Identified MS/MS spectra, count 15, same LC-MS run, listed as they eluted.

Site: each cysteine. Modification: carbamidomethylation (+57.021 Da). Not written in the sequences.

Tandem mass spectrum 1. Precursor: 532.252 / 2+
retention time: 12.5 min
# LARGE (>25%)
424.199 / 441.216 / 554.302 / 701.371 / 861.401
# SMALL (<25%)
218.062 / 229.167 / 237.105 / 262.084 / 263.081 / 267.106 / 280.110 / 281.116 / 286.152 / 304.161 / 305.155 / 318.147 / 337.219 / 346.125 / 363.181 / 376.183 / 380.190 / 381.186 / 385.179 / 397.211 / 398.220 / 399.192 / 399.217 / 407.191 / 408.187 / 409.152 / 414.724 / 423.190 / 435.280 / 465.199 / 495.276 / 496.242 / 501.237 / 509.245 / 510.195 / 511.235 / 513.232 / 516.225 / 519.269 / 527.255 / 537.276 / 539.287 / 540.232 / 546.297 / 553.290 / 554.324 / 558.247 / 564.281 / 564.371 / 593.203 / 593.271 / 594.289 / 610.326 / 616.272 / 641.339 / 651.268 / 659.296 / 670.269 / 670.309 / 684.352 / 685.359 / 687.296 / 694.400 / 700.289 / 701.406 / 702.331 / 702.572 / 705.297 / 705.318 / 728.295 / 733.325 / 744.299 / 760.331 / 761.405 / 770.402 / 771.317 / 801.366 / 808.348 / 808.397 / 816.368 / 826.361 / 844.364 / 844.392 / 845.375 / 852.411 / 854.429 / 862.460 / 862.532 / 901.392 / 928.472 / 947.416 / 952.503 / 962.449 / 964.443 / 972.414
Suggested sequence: TTCFLHER - 99%
Ions assigned:
  701.371 y5
  861.401 y6
  554.302 y4
  424.199 y3-NH3
  441.216 y3
  537.276 y4-NH3
  527.255 internal FLHE
  304.161 y2
  267.106 internal HE
  844.364 y6-NH3
  262.084 internal TC
  684.352 y5-NH3
  510.195 b4
  558.247 internal CFLH
  380.190 internal LHE
  760.331 b6
  286.152 y2-H2O
  962.449 y7
  409.152 internal TCF

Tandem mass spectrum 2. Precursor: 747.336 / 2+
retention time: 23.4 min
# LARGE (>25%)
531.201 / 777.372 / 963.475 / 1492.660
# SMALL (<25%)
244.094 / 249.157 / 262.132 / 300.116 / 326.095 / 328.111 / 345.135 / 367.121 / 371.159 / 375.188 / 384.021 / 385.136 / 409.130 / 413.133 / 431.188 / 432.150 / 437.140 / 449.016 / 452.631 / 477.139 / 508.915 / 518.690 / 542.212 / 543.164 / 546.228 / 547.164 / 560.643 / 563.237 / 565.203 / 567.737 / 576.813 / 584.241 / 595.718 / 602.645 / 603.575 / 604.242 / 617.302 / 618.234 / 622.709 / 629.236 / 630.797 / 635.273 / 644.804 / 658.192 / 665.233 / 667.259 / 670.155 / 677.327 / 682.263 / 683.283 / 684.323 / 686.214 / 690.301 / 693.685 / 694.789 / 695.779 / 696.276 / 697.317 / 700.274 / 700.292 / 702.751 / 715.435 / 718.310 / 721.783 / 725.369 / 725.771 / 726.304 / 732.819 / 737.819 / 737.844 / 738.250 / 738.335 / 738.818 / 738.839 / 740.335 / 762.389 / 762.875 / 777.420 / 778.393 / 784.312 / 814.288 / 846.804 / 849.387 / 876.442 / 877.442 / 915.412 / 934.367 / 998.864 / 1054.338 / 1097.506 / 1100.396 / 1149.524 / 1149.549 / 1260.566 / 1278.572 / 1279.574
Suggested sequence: TNEGESVTLDSGER - 90%
Ions assigned:
  777.372 y7
  963.475 y9
  531.201 b5
  1149.549 y11
  563.237 y5
  738.818 p-NH3++
  345.135 b3
  1279.574 y12 iso1
  700.274 b7-NH3
  1278.572 y12
  431.188 y4-NH3
  1260.566 y12-H2O
  328.111 b3-NH3
  618.234 b6
  385.136 b4-NH3
  738.335 p-H2O++
  630.797 y12-H2O++
  876.442 y8

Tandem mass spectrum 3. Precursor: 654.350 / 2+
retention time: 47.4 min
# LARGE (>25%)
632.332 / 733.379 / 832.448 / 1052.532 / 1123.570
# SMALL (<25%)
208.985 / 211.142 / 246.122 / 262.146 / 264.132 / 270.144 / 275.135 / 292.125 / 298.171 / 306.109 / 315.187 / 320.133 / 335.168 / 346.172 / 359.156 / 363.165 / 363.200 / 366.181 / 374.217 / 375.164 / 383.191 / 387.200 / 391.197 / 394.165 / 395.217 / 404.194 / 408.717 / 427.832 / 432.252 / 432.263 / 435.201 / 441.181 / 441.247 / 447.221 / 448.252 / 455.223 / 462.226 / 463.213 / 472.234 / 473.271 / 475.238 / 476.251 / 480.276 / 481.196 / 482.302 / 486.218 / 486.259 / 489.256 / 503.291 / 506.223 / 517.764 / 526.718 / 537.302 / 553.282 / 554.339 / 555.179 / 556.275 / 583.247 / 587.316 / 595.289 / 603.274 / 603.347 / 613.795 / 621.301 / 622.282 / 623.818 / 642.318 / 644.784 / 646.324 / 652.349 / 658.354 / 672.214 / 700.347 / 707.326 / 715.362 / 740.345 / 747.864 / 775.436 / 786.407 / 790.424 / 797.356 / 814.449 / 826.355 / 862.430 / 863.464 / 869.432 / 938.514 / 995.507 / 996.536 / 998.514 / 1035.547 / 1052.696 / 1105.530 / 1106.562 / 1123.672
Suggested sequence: AIAGYVTEAGLSR - 99%
Ions assigned:
  733.379 y7
  832.448 y8
  1123.570 y11
  1052.532 y10
  632.332 y6
  503.291 y5
  995.507 y9
  448.252 a5
  432.252 y4
  715.362 y7-H2O
  476.251 b5
  486.259 y5-NH3
  391.197 internal AGYV
  658.354 b7-H2O
  262.146 y2
  517.764 y10-H2O++
  553.282 y11-H2O++
  359.156 internal TEAG
  489.256 y9-H2O++

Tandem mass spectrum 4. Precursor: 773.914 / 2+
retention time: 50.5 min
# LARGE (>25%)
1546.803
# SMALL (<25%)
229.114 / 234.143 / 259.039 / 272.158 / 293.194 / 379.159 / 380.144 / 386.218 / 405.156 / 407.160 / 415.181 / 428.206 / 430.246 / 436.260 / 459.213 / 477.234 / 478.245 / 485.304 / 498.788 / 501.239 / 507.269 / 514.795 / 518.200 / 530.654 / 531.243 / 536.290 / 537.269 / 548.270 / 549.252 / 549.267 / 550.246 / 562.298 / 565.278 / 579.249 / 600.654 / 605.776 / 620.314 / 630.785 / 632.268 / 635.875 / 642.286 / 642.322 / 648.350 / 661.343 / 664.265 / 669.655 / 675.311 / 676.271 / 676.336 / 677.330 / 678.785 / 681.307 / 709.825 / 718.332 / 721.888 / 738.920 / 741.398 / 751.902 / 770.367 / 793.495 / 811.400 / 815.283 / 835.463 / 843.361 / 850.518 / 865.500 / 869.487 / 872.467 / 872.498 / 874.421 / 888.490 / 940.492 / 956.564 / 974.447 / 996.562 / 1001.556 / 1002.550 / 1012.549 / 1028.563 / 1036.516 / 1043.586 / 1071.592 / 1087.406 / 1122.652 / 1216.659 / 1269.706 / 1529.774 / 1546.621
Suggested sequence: NYELRPIIAENSK - 90%
Ions assigned:
  1546.803 p
  661.343 y6
  477.234 y4
  234.143 y2
  407.160 b3
  1269.706 y11
  648.350 b11-H2O++
  676.336 b5
  379.159 a3
  531.243 y5-NH3
  459.213 y4-H2O
  1122.652 y10-H2O
  548.270 y5

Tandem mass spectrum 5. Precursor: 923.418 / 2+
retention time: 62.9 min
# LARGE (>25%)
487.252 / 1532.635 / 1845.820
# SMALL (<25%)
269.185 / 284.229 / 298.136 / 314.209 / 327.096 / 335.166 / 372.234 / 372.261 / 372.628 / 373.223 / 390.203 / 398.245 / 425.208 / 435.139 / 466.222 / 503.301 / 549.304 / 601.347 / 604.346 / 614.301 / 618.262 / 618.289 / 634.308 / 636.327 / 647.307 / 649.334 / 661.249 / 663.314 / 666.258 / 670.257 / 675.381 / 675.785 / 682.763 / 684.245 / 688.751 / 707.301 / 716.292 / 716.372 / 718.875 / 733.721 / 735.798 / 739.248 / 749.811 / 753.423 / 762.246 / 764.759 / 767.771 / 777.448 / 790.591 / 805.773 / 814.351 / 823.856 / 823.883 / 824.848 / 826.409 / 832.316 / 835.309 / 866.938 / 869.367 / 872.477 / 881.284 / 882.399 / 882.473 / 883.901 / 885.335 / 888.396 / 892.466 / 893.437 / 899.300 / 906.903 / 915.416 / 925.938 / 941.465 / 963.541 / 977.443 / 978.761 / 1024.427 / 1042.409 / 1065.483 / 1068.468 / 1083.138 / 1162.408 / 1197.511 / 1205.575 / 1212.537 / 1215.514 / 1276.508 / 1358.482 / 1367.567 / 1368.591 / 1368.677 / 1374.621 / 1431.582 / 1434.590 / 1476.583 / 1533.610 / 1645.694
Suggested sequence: SLLTSM[Oxidation]GMEDVFDEQK - 90%
Ions assigned:
  1845.820 p
  1532.635 y13
  716.292 y12++
  1197.511 y10
  1431.582 y12
  814.351 y14-H2O++
  314.209 b3
  707.301 y12-H2O++
  649.334 b6
  1645.694 y14

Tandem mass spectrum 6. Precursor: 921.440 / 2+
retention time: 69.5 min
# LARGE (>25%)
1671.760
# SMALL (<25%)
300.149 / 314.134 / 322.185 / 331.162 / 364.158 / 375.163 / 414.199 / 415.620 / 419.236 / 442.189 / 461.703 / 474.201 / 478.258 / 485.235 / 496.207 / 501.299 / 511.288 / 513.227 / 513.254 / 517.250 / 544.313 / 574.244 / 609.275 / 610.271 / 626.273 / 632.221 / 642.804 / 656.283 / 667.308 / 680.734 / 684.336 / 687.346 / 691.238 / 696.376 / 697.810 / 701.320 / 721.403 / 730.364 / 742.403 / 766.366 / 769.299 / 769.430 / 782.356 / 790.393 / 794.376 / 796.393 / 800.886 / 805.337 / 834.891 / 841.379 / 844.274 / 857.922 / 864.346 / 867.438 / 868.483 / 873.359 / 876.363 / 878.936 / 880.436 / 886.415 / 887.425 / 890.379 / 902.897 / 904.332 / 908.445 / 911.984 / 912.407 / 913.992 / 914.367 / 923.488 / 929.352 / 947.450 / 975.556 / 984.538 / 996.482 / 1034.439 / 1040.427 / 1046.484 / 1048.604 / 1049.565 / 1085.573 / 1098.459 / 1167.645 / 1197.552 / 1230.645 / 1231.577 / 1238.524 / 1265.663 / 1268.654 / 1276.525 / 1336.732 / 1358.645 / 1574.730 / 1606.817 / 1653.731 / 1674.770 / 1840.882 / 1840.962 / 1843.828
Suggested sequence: AVPTDQAYEAFQSVGMK - 90%
Ions assigned:
  1671.760 y15
  1653.731 y15-H2O
  513.227 internal PTDQA
  867.438 y8
  796.393 y7
  442.189 internal PTDQ
  996.482 y9
  1358.645 y12
  314.134 internal PTD
  1574.730 y14
  1046.484 b10

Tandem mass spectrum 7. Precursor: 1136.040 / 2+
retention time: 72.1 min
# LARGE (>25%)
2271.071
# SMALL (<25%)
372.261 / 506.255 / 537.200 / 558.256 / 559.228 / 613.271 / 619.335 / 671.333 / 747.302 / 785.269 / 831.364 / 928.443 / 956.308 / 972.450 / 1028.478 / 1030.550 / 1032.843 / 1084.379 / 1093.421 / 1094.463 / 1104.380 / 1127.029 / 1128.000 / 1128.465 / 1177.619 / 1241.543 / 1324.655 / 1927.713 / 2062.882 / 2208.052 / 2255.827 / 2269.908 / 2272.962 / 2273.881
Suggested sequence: GSALSEDSSLM[Oxidation]FPTNVIQGSSK - 90%
Ions assigned:
  2271.071 p
  1030.550 y10
  1241.543 b12
  1127.029 p-H2O++
  506.255 y5
  619.335 y6
  1177.619 y11
  928.443 y17++
  1094.463 b11
  1324.655 y12

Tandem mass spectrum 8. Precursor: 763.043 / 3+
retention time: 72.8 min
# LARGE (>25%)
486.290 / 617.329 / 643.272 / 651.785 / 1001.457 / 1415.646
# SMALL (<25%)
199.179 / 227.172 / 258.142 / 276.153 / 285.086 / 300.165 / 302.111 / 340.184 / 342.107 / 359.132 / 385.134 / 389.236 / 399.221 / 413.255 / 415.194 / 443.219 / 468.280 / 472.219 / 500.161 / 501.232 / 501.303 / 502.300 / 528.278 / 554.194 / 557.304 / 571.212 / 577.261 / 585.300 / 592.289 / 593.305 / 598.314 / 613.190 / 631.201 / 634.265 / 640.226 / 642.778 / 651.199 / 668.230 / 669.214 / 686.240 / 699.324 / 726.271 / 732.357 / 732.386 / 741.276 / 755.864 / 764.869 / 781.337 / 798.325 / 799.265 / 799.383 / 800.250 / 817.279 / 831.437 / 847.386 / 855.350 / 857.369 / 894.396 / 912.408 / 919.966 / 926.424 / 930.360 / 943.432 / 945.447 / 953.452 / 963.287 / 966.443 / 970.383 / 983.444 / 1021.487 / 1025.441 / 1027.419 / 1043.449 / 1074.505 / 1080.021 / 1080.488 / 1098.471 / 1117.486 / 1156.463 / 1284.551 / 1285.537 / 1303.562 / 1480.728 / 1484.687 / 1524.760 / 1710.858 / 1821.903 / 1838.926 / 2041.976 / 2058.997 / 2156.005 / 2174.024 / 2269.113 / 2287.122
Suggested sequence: LDGYQLIHCLQDGSWEKPK - 90%
Ions assigned:
  2174.024 y18
  2058.997 y17
  2287.122 p
  585.300 y10-H2O++
  1710.858 y14
  1838.926 y15
  1484.687 y12
  1074.505 y9
  577.261 b5
  1821.903 y15-NH3
  799.383 y13++
  919.966 y15++
  2156.005 y18-H2O
  1021.487 y17-NH3++
  2041.976 y17-NH3
  501.303 y4
  831.437 y7
  258.142 a3

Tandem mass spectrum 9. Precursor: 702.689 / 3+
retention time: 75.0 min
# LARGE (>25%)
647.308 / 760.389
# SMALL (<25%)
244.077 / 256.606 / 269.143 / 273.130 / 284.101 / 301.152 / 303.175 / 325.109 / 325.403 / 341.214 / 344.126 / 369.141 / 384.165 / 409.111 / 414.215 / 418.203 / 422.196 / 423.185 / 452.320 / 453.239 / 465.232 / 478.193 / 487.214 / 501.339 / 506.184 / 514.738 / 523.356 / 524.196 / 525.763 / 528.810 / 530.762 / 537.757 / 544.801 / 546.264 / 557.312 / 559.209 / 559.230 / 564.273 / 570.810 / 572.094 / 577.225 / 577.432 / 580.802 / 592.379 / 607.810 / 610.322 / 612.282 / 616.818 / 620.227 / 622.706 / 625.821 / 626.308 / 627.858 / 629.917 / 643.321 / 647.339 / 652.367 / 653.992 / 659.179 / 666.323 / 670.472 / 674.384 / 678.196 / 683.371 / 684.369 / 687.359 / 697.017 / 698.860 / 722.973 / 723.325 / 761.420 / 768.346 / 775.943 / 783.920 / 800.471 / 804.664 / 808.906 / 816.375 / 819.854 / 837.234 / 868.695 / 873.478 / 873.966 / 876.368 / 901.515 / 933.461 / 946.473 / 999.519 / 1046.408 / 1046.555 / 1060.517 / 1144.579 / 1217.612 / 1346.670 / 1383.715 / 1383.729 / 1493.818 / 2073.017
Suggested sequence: GDSTYAKPILNWLTQDQR - 99%
Ions assigned:
  647.308 y5
  760.389 y6
  946.473 y7
  546.264 y4
  303.175 y2
  1383.729 y11
  1060.517 y8
  1046.555 b10
  723.325 b7
  1346.670 b12
  465.232 y7-NH3++
  933.461 b9
  1493.818 y12-H2O
  418.203 y3
  506.184 b5-H2O
  697.017 p-NH3+++
  580.802 b11++
  423.185 internal STYA
  414.215 internal LNW
  683.371 y11-H2O++
  873.478 y14++
  524.196 b5
  452.320 internal KPIL
  577.225 b6-H2O
  530.762 y8++

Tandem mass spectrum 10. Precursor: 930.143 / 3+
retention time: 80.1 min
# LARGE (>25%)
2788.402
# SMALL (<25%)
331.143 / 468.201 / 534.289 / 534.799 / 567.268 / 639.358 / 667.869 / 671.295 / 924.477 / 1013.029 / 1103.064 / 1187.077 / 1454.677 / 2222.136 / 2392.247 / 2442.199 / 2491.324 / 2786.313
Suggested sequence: HCVAVPTCSSELLGPIHEIAAQAISK - 90%
Ions assigned:
  2788.402 p
  2222.136 y21
  567.268 b5
  2491.324 y24
  2392.247 y23
  639.358 y12++
  468.201 b4
  2442.199 b23
  1454.677 b13
  667.869 y13++
  924.477 p-NH3+++
  671.295 b12++
  1103.064 y21-NH3++
  534.289 y10++
  331.143 internal CVA

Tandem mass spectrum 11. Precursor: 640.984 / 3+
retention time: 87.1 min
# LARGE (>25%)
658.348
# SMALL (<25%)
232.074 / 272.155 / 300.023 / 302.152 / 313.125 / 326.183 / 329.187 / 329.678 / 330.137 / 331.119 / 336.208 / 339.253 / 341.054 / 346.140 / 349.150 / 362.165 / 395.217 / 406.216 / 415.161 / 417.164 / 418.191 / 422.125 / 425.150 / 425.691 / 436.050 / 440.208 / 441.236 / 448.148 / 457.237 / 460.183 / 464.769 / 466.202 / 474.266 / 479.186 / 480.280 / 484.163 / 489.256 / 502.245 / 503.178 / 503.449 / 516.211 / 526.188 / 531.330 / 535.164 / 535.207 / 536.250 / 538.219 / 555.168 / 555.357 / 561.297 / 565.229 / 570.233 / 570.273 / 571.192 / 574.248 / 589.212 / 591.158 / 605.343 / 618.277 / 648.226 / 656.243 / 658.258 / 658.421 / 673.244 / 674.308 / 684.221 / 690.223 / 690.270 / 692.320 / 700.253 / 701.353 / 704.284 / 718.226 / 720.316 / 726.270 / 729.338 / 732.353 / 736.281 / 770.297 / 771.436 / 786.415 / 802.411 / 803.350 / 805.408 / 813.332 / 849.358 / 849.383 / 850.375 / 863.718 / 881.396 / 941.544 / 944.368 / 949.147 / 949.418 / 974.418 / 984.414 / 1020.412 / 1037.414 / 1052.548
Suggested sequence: EEENSFLMGLLPSPTTR - 99%
Ions assigned:
  658.348 y6
  771.436 y7
  561.297 y5
  571.192 b5-H2O
  474.266 y4
  457.237 y4-NH3
  941.544 y9
  1037.414 b9
  1020.412 b9-NH3
  736.281 b6
  329.678 y6++
  349.150 internal NSF
  484.163 b4-H2O
  589.212 b5
  302.152 internal LMG
  849.358 b7

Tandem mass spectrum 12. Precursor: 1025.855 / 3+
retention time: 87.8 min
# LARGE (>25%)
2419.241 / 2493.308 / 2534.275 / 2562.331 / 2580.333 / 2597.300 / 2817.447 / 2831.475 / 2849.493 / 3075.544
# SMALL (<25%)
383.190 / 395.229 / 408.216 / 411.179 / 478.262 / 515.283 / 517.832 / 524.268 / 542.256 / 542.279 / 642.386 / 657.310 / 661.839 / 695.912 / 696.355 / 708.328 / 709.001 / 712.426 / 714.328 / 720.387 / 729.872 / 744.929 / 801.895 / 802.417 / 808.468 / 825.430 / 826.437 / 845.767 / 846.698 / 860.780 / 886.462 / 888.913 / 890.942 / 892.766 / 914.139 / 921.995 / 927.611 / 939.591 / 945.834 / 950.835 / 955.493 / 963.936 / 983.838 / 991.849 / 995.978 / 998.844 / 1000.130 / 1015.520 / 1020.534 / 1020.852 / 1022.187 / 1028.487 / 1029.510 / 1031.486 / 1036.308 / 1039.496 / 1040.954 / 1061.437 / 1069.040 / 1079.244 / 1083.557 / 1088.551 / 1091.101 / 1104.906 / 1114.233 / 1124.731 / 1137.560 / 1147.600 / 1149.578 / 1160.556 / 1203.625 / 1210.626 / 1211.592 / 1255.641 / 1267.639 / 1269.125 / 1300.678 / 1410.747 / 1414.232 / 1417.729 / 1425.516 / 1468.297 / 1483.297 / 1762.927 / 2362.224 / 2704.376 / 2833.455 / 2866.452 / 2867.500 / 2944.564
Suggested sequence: EELGIDGPVDAAFLCPNQHIVNIIQGQK - 90%
Ions assigned:
  3075.544 p
  2534.275 y23
  2817.447 y26
  2419.241 y22
  2704.376 y25
  2362.224 y21
  1267.639 y23++
  542.279 b5
  1083.557 y19++
  524.268 b5-H2O
  714.328 b7
  383.190 internal IDGP
  657.310 b6

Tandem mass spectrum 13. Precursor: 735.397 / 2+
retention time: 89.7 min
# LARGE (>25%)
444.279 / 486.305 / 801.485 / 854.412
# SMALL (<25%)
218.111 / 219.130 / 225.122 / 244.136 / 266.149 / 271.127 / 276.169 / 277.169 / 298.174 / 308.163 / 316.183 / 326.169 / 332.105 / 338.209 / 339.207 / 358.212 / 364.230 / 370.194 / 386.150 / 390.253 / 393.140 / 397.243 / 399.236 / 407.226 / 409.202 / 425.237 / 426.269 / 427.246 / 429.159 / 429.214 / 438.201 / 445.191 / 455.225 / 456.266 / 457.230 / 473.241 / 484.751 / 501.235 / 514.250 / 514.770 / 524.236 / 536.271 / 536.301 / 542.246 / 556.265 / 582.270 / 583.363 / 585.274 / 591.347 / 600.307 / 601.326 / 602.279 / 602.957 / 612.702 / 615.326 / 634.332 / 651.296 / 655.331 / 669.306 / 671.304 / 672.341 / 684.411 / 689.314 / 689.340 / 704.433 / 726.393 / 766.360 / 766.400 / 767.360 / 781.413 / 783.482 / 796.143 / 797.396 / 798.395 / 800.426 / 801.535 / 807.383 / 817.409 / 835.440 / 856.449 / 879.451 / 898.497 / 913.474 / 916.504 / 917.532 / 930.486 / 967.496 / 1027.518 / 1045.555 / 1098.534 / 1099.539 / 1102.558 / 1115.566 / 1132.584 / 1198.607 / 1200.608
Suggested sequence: [Gln->pyro-Glu]-QIISEDPLFKPTV - 99%
Ions assigned:
  801.485 y7
  444.279 y4
  486.305 internal PLFK
  332.105 internal SED
  916.504 y8
  425.237 b4
  1132.584 y10
  445.191 internal ISED
  316.183 y3
  651.296 b6-H2O
  591.347 y5
  536.271 b5-H2O
  669.306 b6
  358.212 internal PLF
  326.169 internal DPL
  1045.555 y9
  879.451 b8
  429.159 internal SEDP
  276.169 internal FK
  898.497 y8-H2O
  338.209 b3
  704.433 y6
  407.226 b4-H2O
  783.482 y7-H2O
  426.269 y4-H2O
  766.360 b7
  298.174 y3-H2O
  514.770 y9-NH3++
  726.393 p-H2O++
  1115.566 y10-NH3
  219.130 y2
  397.243 a4
  225.122 b2

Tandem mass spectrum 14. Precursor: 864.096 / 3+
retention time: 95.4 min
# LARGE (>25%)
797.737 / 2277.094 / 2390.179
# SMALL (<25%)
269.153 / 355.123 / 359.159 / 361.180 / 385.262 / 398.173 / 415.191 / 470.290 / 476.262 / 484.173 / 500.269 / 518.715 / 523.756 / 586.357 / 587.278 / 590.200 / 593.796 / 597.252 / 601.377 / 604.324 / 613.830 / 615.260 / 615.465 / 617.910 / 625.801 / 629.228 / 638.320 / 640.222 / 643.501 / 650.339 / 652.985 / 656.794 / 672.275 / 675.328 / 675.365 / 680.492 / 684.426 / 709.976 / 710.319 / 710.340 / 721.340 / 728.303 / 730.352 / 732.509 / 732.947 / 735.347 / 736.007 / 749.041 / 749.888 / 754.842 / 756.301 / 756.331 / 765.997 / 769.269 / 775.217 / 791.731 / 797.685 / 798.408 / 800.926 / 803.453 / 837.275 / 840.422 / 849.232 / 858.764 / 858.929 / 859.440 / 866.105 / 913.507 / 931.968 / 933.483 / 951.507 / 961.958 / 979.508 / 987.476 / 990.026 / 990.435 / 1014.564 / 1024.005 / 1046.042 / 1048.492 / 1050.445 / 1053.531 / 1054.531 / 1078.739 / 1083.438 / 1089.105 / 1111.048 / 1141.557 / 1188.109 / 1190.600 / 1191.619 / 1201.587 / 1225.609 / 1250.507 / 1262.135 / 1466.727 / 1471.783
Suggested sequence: AEIGDELFDEAHQAILYAQETVK - 90%
Ions assigned:
  2277.094 y20
  2390.179 y21
  931.968 y16++
  615.260 b6
  951.507 y8
  597.252 b6-H2O
  604.324 y5
  800.926 y14++
  476.262 y8++
  754.842 b14-H2O++
  979.508 y17-H2O++
  710.340 b7-H2O
  990.435 b9
  1471.783 y13
  675.365 y6

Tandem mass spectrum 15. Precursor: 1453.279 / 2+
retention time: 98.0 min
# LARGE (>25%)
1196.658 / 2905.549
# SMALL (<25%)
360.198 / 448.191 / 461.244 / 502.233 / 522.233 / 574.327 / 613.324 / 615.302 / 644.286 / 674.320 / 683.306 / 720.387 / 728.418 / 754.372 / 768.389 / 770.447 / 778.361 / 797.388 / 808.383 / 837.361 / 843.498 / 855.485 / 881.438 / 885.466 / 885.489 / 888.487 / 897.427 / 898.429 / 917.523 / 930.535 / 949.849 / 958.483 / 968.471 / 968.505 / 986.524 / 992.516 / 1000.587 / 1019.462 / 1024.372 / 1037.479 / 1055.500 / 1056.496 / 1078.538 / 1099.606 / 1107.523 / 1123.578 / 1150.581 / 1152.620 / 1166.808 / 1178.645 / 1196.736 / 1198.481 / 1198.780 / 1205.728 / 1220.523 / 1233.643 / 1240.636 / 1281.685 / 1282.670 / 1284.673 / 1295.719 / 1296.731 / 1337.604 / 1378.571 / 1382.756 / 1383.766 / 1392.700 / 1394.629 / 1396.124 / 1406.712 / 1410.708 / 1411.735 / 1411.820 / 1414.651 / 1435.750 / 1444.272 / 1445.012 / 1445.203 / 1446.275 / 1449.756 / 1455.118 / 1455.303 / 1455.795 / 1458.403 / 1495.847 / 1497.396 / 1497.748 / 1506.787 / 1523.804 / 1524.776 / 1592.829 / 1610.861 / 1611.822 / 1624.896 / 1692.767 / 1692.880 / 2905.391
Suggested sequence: VTM[Oxidation]TAYITASLLELSVPITDPVITNAR - 99%
Ions assigned:
  1196.658 y11
  2905.549 p
  770.447 y7
  986.524 y9
  1150.581 b11-H2O
  461.244 y4
  1523.804 b14
  1383.766 y13 iso1
  502.233 b5-H2O
  1382.756 y13
  1296.731 y12 iso1
  683.306 b6
  1295.719 y12
  1495.847 y14
  1410.708 b13
  885.489 y8
  898.429 b8 iso1
  1444.272 p-H2O++
  917.523 y17-NH3++
  897.427 b8
  1392.700 b13-H2O
  1592.829 b15-H2O
  1037.479 b10-H2O
  574.327 y5
  1281.685 b12
  968.505 y9-H2O
  360.198 y3
  968.471 b9
  1055.500 b10
  1624.896 y15
  1099.606 y10
  1178.645 y11-H2O

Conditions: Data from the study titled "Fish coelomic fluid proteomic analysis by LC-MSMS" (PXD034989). The peptides result from digestion with trypsin. The instrument in this experiment was timsTOF Pro.